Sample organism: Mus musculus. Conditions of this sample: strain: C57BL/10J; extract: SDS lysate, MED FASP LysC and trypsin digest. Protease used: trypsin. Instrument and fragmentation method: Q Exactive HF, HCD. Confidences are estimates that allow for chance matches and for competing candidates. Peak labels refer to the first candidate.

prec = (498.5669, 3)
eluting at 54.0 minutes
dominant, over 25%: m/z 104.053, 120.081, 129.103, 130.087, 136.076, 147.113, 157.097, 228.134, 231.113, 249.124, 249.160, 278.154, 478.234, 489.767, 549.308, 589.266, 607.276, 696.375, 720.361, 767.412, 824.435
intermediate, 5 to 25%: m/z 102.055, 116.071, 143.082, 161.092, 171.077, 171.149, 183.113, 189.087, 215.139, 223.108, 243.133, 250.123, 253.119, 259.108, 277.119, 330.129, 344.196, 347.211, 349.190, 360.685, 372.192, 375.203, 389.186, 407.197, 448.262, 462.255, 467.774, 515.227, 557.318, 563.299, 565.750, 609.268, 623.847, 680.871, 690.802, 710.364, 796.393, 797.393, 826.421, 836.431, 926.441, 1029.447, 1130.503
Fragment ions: 147.113: y1 +K, 278.154: y2 +M, 563.299: y4 +ER, 710.364: y5 +F, 926.441: y7 +TD, 1029.447: y8 +C, 515.227: y8++, 1130.503: y9 +T, 565.750: y9++, 609.268: y10++ +S, 690.802: y11++ +Y, 129.103: y1-H2O, 130.087: y1-NH3, 249.160: a2, 102.055: imm. E, 104.053: imm. M, 120.081: imm. F, 136.076: imm. Y
Interpretation: IYSTCTDFERMK
Confidence in the match: 98%
Elemental formula: C64H100N16O21S2
Calculated mass: 1492.6690 Da
Explained intensity: 33%
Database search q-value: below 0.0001
Protein match: Auxilin (Dnajc6, Q80TZ3)
Position in protein: 289-300
Organism: Mus musculus